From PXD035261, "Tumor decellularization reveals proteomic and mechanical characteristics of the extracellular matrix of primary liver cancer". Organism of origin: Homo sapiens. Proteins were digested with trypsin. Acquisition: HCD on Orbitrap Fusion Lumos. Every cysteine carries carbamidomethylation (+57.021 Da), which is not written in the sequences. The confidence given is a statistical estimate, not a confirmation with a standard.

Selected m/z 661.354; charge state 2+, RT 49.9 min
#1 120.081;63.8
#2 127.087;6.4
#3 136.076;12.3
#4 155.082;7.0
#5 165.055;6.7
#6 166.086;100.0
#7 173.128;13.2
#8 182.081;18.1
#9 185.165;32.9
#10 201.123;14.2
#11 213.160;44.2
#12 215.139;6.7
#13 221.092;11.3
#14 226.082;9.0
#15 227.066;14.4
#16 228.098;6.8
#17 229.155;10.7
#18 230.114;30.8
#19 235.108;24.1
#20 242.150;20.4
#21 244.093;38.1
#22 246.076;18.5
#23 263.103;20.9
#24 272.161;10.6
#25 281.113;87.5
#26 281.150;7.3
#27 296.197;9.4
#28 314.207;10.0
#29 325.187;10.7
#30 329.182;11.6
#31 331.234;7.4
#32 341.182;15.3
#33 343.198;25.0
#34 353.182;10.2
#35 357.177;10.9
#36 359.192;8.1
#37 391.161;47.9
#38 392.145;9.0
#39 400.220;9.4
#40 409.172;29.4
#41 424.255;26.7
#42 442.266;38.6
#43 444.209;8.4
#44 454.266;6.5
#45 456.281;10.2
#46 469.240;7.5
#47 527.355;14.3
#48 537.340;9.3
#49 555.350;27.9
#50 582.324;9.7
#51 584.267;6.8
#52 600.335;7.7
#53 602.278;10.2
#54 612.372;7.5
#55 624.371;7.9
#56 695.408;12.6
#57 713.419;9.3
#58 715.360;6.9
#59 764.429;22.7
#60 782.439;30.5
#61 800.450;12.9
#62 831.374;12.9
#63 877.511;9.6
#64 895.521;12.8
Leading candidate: VLTQIGTSIQDF
Certainty: 99%
Alternative assignments: none found
Modified residues: none; Molecular formula: C59H96N14O20; Calculated mass: 1320.6925 Da; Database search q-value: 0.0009; Termini: one end was not made by the enzyme; Order not fixed by the main ion series: V1-L2
Fragment annotation:
* 120.081 = immonium F
* 166.086 = y1+
* 173.128 = internal SI-CO
* 185.165 = a2+
* 201.123 = internal SI
* 213.160 = b2+
* 215.139 = internal LT
* 230.114 = internal TQ
* 242.150 = internal QI
* 244.093 = internal QD
* 263.103 = y2-H2O+
* 272.161 = internal IGT
* 281.113 = y2+
* 296.197 = b3-H2O+
* 314.207 = b3+
* 325.187 = internal LTQ-H2O
* 329.182 = internal SIQ
* 343.198 = internal LTQ
* 357.177 = internal IQD
* 359.192 = internal IGTS
* 391.161 = y3-H2O+
* 392.145 = y3-NH3+
* 400.220 = internal TQIG
* 409.172 = y3+
* 424.255 = b4-H2O+
* 442.266 = b4+
* 444.209 = internal SIQD
* 456.281 = internal LTQI
* 527.355 = a5+
* 537.340 = b5-H2O+
* 555.350 = b5+
* 612.372 = b6+
* 695.408 = b7-H2O+
* 713.419 = b7+
* 782.439 = b8-H2O+
* 800.450 = b8+
* 895.521 = b9-H2O+